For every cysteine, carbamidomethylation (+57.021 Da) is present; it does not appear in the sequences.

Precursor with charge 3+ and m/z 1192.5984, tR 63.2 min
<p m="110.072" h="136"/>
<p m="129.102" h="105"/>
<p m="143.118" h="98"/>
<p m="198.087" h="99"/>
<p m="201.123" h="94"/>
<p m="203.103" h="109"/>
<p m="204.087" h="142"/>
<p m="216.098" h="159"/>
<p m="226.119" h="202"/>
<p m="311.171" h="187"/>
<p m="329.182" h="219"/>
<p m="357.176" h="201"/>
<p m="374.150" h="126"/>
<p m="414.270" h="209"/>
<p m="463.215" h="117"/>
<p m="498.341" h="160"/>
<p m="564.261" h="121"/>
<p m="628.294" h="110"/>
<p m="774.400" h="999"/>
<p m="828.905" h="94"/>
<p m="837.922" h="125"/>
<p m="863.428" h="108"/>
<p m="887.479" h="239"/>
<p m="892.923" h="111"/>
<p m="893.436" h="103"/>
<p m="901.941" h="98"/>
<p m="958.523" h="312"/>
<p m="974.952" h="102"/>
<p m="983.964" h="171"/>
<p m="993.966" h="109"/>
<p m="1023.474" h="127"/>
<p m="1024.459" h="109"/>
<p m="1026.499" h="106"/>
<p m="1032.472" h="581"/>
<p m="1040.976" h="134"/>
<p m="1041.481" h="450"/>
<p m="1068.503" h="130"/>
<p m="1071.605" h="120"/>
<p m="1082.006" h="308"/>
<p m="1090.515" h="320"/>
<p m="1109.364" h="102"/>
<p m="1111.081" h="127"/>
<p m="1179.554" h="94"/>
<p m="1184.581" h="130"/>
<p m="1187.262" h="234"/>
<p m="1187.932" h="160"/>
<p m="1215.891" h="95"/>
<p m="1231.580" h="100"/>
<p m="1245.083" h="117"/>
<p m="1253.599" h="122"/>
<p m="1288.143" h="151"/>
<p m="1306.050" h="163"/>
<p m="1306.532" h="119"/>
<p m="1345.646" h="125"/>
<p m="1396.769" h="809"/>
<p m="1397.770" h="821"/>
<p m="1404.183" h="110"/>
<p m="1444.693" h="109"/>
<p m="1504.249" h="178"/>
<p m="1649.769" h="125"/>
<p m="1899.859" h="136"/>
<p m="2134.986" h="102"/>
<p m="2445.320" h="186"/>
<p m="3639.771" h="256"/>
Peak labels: 463.22 [y5+], 564.26 [y6+], 774.40 [y8+], 887.48 [y9+], 958.52 [y10+], 1071.61 [y11+], 1396.77 [y14+], 1288.14 [y24++], 216.10 [b2+], 329.18 [b3+], 901.94 [b16++], 1040.98 [b18++], 1090.52 [b19++], 129.10 [y1-H2O+], 198.09 [b2-H2O+], 311.17 [b3-H2O+], 828.91 [b15-NH3++], 892.92 [b16-H2O++], 974.95 [b17-NH3++], 1032.47 [b18-NH3++], 1082.01 [b19-NH3++], 201.12 [int. SL], 110.07 [imm(H)], 1397.77 [y14+ 13C]
Peptide matches:
1. QSLLESLTEHVNANHEYDVPEVIALPITGGSDK (90%)
Modifications: none; Theoretical neutral mass: 3574.7791 Da; Precursor mass error: -1.6 ppm; Share of listed intensity explained: 53%; Backbone bonds with an ion: 12 of 32; Measured neutral mass: 3574.773 Da

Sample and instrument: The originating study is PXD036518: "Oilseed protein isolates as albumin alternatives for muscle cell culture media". The study tests bulk oilseed protein isolates from rapeseed, cottonseed and soybean as cheap replacements for recombinant albumin in serum-free media for bovine muscle stem cells. The isolates were characterized by shotgun proteomics to relate their protein composition to their function in culture. Digestion: trypsin. These are HCD spectra acquired on Orbitrap Exploris 480.